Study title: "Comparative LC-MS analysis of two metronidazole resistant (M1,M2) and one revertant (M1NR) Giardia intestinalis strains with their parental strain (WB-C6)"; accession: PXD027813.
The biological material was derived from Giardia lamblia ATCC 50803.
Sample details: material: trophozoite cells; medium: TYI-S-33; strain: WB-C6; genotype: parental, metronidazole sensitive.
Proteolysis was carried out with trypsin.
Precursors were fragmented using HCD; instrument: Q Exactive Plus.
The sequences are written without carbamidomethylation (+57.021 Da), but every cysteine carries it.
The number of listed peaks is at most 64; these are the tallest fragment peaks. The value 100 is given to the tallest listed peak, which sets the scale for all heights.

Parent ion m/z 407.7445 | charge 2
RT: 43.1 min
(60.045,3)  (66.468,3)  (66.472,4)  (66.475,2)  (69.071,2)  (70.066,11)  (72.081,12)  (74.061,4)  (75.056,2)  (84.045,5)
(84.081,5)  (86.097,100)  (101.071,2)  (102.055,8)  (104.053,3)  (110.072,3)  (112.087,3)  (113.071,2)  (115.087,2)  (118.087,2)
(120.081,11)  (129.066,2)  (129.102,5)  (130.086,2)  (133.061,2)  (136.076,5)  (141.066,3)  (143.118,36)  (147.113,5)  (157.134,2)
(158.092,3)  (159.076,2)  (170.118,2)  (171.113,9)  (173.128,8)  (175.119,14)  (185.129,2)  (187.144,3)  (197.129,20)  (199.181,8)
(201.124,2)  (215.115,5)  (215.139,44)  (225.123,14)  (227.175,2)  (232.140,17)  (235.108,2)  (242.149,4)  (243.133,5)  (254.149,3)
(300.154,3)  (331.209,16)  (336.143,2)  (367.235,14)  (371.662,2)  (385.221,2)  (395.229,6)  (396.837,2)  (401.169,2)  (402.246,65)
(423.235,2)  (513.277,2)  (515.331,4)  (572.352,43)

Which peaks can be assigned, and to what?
{"imm. V": 72.081, "imm. E-H2O": 84.045, "imm. L/I": 86.097, "a1": 102.055, "imm. R-NH3": 112.087, "internal LG-CO": 143.118, "internal IA-CO": 157.134, "y1-NH3": 158.092, "internal LG": 171.113, "y1": 175.119, "internal IA": 185.129, "y2-NH3": 215.115, "a2": 215.139, "b2-H2O": 225.123, "y2": 232.140, "internal GIA": 242.149, "b2": 243.133, "b3": 300.154, "y3": 331.209, "y4-NH3": 385.221, "b4-H2O": 395.229, "y4": 402.246, "y5": 515.331, "y6": 572.352}

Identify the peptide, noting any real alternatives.
1. ELGIAVGR, probability 99%

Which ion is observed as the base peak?
The peak at m/z 86.097 is assigned to imm. L/I, which represents the immonium ion of leucine or isoleucine.

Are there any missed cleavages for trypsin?
None were missed.